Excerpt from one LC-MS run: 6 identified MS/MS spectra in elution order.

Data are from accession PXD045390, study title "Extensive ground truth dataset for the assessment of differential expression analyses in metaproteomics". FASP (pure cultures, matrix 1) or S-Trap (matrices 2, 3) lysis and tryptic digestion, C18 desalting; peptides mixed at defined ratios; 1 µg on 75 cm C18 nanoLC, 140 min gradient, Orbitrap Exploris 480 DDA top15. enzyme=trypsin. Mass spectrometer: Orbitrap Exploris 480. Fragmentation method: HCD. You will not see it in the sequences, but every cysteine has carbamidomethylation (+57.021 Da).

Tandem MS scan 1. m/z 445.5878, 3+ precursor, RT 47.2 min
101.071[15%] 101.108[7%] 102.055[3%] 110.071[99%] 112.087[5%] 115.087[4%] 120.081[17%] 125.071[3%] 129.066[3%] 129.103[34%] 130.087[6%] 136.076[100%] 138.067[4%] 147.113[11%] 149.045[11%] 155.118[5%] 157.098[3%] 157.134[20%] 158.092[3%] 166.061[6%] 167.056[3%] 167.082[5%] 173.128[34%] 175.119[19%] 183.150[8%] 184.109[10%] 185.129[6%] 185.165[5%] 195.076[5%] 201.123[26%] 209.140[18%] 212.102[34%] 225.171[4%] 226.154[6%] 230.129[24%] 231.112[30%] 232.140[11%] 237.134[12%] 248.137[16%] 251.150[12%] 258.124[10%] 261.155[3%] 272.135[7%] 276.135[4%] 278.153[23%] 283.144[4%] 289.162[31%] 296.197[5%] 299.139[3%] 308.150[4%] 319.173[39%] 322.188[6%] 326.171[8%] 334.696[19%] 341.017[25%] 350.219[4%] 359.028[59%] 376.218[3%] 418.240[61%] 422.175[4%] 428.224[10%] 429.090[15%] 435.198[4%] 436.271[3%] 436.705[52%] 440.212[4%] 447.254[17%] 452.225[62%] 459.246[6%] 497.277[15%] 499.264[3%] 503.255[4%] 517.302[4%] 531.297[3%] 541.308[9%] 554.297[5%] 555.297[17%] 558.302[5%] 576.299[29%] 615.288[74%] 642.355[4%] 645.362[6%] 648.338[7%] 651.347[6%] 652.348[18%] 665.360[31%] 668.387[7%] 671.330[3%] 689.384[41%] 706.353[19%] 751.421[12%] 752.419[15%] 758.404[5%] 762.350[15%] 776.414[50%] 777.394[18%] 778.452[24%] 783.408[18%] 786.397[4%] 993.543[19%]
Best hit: KPNPIDIHVGSR as its M+2 isotope - high, 99%
Precursor neutral mass: 1333.742 Da (M+2 peak)
Residues the ladder does not order: K1-P2, P4-I5, G10-S11
Ion assignments:
- 110.071: immonium H
- 418.240: y4
- 319.173: y3
- 665.360: b6
- 778.452: b7
- 278.153: y5 2+
- 334.696: y6 2+
- 175.119: y1
- 993.543: y9
- 783.408: y7
- 652.348: y6-NH3 13C
- 555.297: y5
- 497.277: y9 2+
- 326.171: int PID
- 101.108: a1
- 668.387: y6
- 648.338: b6-NH3
- 651.347: y6-NH3
- 226.154: b2
- 322.188: b3-H2O
- 554.297: y10 2+
- 112.087: immonium R-NH3
- 350.219: int IHV
- 440.212: int NPID
- 158.092: y1-NH3

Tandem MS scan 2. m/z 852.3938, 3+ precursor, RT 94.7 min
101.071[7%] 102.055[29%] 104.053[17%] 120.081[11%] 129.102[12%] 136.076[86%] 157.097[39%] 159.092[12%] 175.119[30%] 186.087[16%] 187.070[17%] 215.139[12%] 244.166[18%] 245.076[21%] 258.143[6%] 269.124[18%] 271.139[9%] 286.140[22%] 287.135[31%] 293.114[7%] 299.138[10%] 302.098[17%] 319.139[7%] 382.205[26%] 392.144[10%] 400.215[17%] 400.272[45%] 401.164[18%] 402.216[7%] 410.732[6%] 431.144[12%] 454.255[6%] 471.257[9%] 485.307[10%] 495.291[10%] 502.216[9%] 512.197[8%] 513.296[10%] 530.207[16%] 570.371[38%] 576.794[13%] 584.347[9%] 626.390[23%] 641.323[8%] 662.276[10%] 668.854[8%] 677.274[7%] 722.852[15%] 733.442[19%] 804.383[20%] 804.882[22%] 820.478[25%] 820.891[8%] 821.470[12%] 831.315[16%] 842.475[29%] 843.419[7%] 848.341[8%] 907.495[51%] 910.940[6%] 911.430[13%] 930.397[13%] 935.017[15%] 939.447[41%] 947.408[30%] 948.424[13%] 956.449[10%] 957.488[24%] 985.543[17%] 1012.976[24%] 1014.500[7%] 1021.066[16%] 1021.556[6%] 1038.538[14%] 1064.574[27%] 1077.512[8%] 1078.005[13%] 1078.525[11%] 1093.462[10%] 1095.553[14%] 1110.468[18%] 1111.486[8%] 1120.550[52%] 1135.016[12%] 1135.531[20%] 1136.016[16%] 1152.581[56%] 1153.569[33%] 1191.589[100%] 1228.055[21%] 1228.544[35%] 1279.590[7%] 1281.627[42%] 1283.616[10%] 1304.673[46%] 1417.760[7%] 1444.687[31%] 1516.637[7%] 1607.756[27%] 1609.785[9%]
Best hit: VGEDEFGNVYYEGGMSSYGLPKR as its M+1 isotope - high, 99%
Precursor neutral mass: 2554.160 Da (M+1 peak)
Residues the ladder does not order: G19-L20, P21-K22
Ion assignments:
- 136.076: immonium Y
- 1152.581: y11
- 907.495: y8
- 400.272: y3
- 1281.627: y12
- 939.447: y17 2+
- 157.097: b2
- 570.371: y5
- 1444.687: y13
- 947.408: b9
- 175.119: y1
- 102.055: immonium E
- 1607.756: y14
- 820.478: y7
- 1012.976: y18 2+
- 286.140: b3
- 804.882: y14 2+ 13C
- 1228.055: y22 2+
- 245.076: int ED
- 804.383: y14 2+
- 733.442: y6
- 401.164: b4
- 1110.468: b10
- 104.053: immonium M
- 187.070: int GE
- 302.098: int GED
- 831.315: b8-NH3
- 530.207: b5
- 722.852: y13 2+
- 1095.553: y10
- 1038.538: y9
- 576.794: y11 2+
- 930.397: b9-NH3
- 1078.005: y19 2+ 13C
- 129.102: a2
- 1135.016: y20 2+
- 431.144: int GEDE
- 120.081: immonium F
- 1078.525: y10-NH3
- 1093.462: b10-NH3
- 392.144: int DEF
- 502.216: a5
- 271.139: int GNV
- 641.323: y12 2+
- 848.341: b8
- 1077.512: y19 2+
- 512.197: b5-H2O
- 677.274: b6
- 1516.637: b14
- 293.114: int YE
- 319.139: int FGN
- 258.143: a3
- 410.732: y7 2+
- 910.940: y16 2+
- 454.255: y8 2+

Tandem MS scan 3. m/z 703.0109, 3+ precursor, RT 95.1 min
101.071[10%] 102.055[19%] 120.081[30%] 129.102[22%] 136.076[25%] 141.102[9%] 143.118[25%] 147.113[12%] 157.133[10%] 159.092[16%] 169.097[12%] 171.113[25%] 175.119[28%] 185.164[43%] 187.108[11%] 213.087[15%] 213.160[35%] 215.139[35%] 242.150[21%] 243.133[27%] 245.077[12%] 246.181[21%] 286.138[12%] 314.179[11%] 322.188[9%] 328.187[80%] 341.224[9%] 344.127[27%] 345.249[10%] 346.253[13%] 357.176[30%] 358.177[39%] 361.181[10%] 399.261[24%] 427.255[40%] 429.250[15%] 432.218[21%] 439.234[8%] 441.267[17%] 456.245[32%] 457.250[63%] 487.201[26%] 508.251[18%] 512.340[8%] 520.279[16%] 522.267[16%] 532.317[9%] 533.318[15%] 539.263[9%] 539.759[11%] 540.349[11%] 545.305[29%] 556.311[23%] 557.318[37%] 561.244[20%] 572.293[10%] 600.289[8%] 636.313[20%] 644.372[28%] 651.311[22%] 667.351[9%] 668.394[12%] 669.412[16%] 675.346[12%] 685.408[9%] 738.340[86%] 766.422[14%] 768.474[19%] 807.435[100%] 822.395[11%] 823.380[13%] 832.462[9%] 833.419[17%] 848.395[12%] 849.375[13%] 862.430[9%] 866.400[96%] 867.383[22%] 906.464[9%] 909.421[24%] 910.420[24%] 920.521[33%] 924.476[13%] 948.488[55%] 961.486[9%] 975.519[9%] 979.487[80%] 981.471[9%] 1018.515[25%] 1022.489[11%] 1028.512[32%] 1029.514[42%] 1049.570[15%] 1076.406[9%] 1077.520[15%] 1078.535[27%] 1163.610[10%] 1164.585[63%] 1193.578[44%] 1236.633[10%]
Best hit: AIRPQAEFDPASWQGEFR as its M+2 isotope - fairly high, 90%
Precursor neutral mass: 2106.011 Da (M+2 peak)
Residues the ladder does not order: A1-R3, P4-E7, P10-A11, G15-E16
Ion assignments:
- 457.250: b8 2+
- 1029.514: b9 13C
- 1028.512: b9
- 120.081: immonium F
- 175.119: y1
- 910.420: y7 13C
- 909.421: y7
- 636.313: y5
- 102.055: immonium E
- 508.251: y4
- 159.092: immonium W
- 1077.520: y9
- 766.422: b7
- 822.395: y6
- 539.759: y9 2+ 13C
- 157.133: a2
- 101.071: immonium Q
- 539.263: y9 2+
- 322.188: y2
- 341.224: b3

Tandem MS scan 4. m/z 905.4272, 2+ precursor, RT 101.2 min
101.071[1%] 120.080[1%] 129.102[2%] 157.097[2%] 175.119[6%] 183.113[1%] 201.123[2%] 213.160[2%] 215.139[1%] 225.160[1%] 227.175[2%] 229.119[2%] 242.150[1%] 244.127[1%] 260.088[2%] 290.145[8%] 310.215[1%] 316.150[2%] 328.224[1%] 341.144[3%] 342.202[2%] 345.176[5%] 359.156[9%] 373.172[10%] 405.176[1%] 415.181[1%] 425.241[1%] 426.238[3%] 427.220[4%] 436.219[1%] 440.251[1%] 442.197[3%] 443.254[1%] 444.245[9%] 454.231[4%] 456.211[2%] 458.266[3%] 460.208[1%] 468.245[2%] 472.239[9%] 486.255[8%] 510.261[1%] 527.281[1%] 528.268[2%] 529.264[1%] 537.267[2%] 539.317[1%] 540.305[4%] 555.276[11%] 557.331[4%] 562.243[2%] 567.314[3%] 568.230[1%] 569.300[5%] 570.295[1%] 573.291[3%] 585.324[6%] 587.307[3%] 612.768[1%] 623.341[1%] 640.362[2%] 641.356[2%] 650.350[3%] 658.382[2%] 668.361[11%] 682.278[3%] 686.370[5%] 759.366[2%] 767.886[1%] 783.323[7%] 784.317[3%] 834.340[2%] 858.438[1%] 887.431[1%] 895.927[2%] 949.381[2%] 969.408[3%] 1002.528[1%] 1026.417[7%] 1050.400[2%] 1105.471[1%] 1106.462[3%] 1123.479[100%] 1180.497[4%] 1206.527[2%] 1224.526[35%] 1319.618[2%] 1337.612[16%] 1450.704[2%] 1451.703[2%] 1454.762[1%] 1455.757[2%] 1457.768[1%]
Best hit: VGSDLLTPGWTNYDDR as its M+1 isotope - high, 99%
Precursor neutral mass: 1808.840 Da (M+1 peak)
Residues the ladder does not order: V1-G2
Ion assignments:
- 1123.479: y9
- 1224.526: y10
- 1337.612: y11
- 668.361: b7-H2O
- 373.172: int GSDL
- 359.156: b4
- 472.239: b5
- 444.245: a5
- 290.145: y2
- 1026.417: y8
- 783.323: y6
- 175.119: y1
- 585.324: b6
- 686.370: b7
- 454.231: b5-H2O
- 557.331: a6
- 341.144: b4-H2O
- 567.314: b6-H2O
- 682.278: y5
- 1106.462: y9-NH3
- 969.408: y7
- 227.175: int LL
- 157.097: b2
- 895.927: parent-H2O 2+
- 1451.703: y12 13C
- 1450.704: y12
- 562.243: y9 2+
- 260.088: int GSD
- 201.123: int DL-CO
- 229.119: int DL
- 342.202: int DLL
- 316.150: int SDL
- 129.102: a2
- 1206.527: y10-H2O
- 244.127: b3
- 568.230: y4
- 1105.471: y9-H2O
- 328.224: int LLT
- 405.176: y3
- 310.215: int LLT-H2O
- 612.768: y10 2+
- 215.139: int LT

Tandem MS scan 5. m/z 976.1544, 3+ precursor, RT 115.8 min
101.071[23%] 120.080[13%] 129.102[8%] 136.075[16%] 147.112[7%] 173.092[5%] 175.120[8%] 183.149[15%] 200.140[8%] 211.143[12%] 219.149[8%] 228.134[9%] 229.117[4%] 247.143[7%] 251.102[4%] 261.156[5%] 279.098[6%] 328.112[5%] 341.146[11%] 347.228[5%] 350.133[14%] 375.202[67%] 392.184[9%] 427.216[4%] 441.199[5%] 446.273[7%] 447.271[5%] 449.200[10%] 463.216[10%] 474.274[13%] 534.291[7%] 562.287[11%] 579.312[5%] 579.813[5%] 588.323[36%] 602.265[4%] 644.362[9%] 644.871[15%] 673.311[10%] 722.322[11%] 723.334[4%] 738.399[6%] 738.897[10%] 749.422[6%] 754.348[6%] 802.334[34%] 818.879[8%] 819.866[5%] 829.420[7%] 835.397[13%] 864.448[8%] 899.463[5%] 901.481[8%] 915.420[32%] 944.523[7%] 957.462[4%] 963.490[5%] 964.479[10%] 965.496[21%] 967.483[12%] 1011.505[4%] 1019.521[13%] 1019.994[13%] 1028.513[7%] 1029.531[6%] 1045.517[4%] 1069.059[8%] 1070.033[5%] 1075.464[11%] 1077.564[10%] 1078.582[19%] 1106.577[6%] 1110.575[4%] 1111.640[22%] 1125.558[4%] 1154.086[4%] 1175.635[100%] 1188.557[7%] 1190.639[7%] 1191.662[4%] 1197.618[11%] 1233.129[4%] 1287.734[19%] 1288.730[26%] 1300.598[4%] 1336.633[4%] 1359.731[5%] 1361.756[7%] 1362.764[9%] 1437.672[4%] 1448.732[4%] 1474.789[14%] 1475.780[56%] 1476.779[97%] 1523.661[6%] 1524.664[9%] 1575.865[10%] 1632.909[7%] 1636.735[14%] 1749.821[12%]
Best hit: LDYAVCLPDKCTAEIPLTDAM[Oxidation]IASLK as its M+2 isotope - high, 99%
Precursor neutral mass: 2925.441 Da (M+2 peak)
Residues the ladder does not order: L1-D2, P8-A13, A20-A23, S24-L25
Ion assignments:
- 1175.635: y11
- 588.323: y11 2+
- 915.420: b16-NH3 2+
- 1288.730: y12
- 1111.640: y11-CH4SO
- 965.496: y9
- 1078.582: y10
- 136.075: immonium Y
- 644.871: y12 2+
- 1636.735: b14
- 350.133: int DYA
- 835.397: b7
- 1749.821: b15
- 562.287: b5
- 722.322: b6
- 463.216: b4
- 449.200: int DYAV
- 392.184: b3
- 129.102: y1-H2O
- 864.448: y8
- 818.879: b14 2+
- 147.112: y1
- 1188.557: b21-H2O 2+
- 534.291: a5
- 754.348: b13 2+
- 749.422: y7
- 579.813: y11-NH3 2+
- 579.312: y11-H2O 2+
- 347.228: y3
- 1045.517: y19 2+
- 229.117: b2
- 427.216: int PLTD

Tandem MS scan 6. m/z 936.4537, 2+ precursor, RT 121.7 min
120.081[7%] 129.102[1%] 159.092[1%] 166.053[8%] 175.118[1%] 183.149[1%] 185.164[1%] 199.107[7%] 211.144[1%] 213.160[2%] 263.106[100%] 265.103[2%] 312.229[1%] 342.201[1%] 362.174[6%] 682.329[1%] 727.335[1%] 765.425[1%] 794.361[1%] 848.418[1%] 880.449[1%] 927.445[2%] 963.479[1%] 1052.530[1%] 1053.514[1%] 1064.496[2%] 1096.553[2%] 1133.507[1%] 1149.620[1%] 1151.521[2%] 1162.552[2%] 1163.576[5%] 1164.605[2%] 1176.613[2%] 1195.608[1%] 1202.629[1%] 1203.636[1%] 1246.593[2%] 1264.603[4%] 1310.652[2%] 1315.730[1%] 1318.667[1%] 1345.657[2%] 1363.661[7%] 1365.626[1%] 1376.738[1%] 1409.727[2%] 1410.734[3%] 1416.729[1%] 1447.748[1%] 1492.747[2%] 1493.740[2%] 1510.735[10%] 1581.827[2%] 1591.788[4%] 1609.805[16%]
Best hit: EAPWNTLDHSLVFVPM[Oxidation] - fairly high, 90%
Precursor neutral mass: 1870.893 Da
Residues the ladder does not order: E1-H9
Ion assignments:
- 263.106: y2
- 1609.805: b14
- 1510.735: b13
- 166.053: y1
- 120.081: immonium F
- 1363.661: b12
- 199.107: y2-CH4SO
- 362.174: y3
- 1591.788: b14-H2O
- 1264.603: b11
- 1064.496: b9
- 1246.593: b11-H2O
- 1493.740: b13-H2O 13C
- 1151.521: b10
- 1492.747: b13-H2O
- 1345.657: b12-H2O
- 927.445: parent-H2O 2+
- 213.160: int LV
- 159.092: immonium W
- 185.164: int LV-CO
- 1133.507: b10-H2O
- 682.329: b12 2+